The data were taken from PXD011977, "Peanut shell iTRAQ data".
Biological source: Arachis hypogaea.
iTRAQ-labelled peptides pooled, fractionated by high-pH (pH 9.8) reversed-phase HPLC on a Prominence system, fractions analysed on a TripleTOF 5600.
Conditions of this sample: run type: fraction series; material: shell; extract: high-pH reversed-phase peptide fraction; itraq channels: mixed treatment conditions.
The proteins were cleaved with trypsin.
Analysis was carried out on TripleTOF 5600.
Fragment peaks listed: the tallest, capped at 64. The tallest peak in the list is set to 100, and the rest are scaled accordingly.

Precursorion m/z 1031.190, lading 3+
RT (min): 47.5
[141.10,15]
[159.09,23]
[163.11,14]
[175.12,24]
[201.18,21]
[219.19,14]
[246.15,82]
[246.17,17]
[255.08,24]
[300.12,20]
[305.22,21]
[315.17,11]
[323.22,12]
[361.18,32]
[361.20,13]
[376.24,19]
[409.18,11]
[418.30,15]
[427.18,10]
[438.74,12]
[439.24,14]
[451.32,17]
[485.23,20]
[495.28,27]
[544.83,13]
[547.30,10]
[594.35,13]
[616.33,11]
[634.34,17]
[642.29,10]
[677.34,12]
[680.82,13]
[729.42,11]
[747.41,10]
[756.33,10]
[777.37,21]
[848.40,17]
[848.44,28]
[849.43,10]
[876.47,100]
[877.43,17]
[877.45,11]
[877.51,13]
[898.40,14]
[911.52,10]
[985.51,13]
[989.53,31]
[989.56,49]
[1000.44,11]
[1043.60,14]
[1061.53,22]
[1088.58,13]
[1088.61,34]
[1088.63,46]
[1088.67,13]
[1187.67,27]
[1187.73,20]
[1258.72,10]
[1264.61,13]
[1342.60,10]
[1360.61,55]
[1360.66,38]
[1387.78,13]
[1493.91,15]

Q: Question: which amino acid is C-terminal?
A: It is arginine (R).

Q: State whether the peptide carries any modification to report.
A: Yes. Reportable: an iTRAQ 8-plex tag on the N-terminus and deamidation on N27.

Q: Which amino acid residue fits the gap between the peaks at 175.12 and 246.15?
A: For a gap of 71.03, the match is alanine (A), with residue mass 71.04.

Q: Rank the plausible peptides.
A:
  [+304.2054]-AGGGSLEIVVAETGWPSDGGVATSLDN[+0.9840]AR: firm, 99%

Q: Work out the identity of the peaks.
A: 876.47 b7 | 246.15 y2 | 1360.61 y14 | 989.56 b8 | 1088.63 b9 | 361.18 y3 | 1187.67 b10 | 175.12 y1 | 159.09 immonium W | 1061.53 y11 | 777.37 y7 | 376.24 b1 | 848.40 y8 | 634.34 b5 | 680.82 y14^2 | 1387.78 b12 | 1264.61 y25-17^2 | 729.42 b6-18 | 616.33 b5-18 | 747.41 b6 | 1258.72 b11 | 1342.60 y14-18 | 547.30 b4

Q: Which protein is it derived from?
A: glucan endo-1,3-beta-D-glucosidase (Ahy_B06g080309, A0A444YHM1), residues 259 to 287; it is shared, with other genes numbering 1.

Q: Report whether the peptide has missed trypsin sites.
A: There are none.